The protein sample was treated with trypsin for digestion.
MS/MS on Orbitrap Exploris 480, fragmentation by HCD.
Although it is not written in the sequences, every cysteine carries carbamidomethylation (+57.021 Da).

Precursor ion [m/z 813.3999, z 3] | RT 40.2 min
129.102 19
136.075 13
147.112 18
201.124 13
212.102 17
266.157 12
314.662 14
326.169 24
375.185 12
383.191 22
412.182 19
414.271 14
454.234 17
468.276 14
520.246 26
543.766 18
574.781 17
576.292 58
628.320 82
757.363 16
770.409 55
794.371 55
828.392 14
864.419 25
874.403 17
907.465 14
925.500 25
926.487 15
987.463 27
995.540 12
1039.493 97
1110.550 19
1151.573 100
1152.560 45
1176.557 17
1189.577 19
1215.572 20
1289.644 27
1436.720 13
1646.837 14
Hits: unassigned
Precursor neutral mass: 2437.178 Da